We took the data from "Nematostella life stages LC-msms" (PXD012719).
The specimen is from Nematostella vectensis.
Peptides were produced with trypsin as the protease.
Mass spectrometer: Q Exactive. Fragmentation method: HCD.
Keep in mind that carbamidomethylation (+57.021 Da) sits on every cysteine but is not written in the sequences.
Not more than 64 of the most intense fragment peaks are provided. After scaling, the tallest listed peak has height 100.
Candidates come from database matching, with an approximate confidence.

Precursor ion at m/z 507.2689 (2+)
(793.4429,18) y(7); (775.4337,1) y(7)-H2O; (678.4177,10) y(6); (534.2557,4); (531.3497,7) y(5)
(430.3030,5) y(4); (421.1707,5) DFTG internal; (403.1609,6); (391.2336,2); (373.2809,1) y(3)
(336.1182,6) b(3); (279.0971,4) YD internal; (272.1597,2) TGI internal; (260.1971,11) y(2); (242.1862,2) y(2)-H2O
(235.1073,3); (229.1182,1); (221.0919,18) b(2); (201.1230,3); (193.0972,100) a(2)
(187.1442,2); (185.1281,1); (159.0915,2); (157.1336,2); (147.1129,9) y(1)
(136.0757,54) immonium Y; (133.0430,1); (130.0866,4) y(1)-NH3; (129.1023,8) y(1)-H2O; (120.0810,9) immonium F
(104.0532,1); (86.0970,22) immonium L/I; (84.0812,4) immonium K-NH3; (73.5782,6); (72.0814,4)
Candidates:
1. GYDFTGILK (confidence 99%)
Formula: C48H72N10O14 | Monoisotopic mass: 1012.5229 Da | Mass error: +0.3 ppm | Explained intensity: 89% | Bond coverage: 7 of 8 | Protein's organism: Nematostella vectensis | Measured neutral mass: 1012.523 Da | Order taken from the database: G1-Y2